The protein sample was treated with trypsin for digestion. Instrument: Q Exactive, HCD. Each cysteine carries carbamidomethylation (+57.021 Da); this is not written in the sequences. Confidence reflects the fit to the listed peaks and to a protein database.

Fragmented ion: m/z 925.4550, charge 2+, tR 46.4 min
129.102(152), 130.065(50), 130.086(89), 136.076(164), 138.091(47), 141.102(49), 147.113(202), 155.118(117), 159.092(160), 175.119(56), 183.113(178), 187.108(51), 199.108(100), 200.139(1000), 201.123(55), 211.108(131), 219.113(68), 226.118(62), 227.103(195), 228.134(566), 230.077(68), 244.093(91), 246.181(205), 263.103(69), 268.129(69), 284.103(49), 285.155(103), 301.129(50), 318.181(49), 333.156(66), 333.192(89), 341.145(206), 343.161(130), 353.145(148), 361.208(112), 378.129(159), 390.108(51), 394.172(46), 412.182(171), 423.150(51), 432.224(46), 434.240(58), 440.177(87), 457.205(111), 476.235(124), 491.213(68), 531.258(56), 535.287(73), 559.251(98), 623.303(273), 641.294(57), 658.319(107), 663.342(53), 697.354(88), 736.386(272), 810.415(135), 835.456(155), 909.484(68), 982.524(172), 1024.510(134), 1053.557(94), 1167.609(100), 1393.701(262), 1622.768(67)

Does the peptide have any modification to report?
The answer is no.

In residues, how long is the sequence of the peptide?
It contains 17 residues.

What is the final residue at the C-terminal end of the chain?
K, lysine.

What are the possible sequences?
NLGGDPENAFVIFDDVK
Posterior probability: 99%

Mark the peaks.
- y1-H2O+, 129.102
- y1-NH3+, 130.086
- y1+, 147.113
- internal-PE-CO, 199.108
- a2+, 200.139
- b2-NH3+, 211.108
- internal-AF, 219.113
- internal-PE, 227.103
- b2+, 228.134
- internal-GGD, 230.077
- internal-EN, 244.093
- y2+, 246.181
- internal-FD, 263.103
- b3-NH3+, 268.129
- b3+, 285.155
- internal-AFV, 318.181
- internal-NAF, 333.156
- internal-PEN, 341.145
- internal-LGGD, 343.161
- y3+, 361.208
- internal-FDD, 378.129
- internal-PENA, 412.182
- internal-NAFV, 432.224
- b5-NH3+, 440.177
- b5+, 457.205
- y4+, 476.235
- internal-IFDD, 491.213
- internal-PENAF, 559.251
- y5+, 623.303
- internal-PENAFV, 658.319
- y12++, 697.354
- y6+, 736.386
- y7+, 835.456
- y8+, 982.524
- y9+, 1053.557
- y10+, 1167.609
- y12+, 1393.701
- y15+, 1622.768